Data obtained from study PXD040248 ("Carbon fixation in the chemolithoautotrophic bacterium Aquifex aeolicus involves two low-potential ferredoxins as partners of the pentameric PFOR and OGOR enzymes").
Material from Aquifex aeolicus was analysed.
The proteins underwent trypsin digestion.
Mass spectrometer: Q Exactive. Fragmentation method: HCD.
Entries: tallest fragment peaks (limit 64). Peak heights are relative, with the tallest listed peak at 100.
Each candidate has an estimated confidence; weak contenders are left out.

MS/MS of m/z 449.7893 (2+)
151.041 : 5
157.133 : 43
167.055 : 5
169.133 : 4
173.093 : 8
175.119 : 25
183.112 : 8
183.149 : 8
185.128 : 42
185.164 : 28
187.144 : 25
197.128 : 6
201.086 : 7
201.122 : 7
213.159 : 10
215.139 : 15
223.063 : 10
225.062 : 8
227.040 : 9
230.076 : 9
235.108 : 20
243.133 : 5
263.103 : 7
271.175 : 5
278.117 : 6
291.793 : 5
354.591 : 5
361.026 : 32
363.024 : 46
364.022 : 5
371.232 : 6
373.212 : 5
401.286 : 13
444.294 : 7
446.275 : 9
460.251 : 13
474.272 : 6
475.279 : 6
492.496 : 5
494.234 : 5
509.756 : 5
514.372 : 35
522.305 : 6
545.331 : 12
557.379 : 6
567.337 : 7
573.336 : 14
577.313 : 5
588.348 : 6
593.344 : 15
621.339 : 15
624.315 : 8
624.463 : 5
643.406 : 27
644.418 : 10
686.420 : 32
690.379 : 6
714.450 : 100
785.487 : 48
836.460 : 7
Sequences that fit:
  LAAEILLR 99%
Calculated monoisotopic mass: 897.5648 Da
Precursor mass error: -0.8 ppm
Explained intensity: 39%
Cleavages seen: 6 of 7
Species: Aquifex aeolicus
Order not shown by the fragments: none
Ions assigned: a2 at 157.133, y1 at 175.119, b2 at 185.128, y2-NH3 at 271.175, y3 at 401.286, y4 at 514.372, y5 at 643.406, y6 at 714.450, y7 at 785.487